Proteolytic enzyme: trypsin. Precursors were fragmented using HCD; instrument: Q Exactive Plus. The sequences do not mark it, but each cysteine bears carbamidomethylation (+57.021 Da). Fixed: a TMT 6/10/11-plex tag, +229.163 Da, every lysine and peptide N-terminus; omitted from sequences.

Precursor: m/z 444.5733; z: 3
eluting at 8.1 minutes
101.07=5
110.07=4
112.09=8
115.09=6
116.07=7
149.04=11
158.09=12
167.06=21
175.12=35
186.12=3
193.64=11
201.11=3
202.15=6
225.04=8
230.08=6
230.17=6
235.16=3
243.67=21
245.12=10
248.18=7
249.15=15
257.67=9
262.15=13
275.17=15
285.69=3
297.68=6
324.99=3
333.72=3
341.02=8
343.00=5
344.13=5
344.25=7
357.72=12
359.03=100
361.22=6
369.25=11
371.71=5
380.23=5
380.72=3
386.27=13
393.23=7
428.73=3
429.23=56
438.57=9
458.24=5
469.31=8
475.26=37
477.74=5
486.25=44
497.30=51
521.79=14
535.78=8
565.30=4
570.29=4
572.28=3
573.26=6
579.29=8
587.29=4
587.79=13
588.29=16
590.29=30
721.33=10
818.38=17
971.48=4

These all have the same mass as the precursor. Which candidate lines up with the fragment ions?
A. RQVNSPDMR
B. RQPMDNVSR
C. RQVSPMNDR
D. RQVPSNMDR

B
In terms of matched b and y ions, the counts are 6 for A, 14 for B, 7 for C and 7 for D.

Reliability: confident
Annotation:
Imm-Q: 101.07
Imm-R-NH3: 112.09
y1-NH3+: 158.09
y1+: 175.12
b1++: 193.64
internal DN: 230.08
intact tag: 230.17
y2-NH3+: 245.12
b2-NH3++: 249.15
b2++: 257.67
y2+: 262.15
b3-NH3++: 297.68
internal PMD: 344.13
y3+: 361.22
b4++: 371.71
b1+: 386.27
b5++: 429.23
precursor-H2O+++: 438.57
y4-NH3+: 458.24
y4+: 475.26
b6-NH3++: 477.74
b6++: 486.25
b2-NH3+: 497.30
b7++: 535.78
b8-H2O++: 570.29
y5-H2O+: 572.28
y5-NH3+: 573.26
y5+: 590.29
y6+: 721.33
y7+: 818.38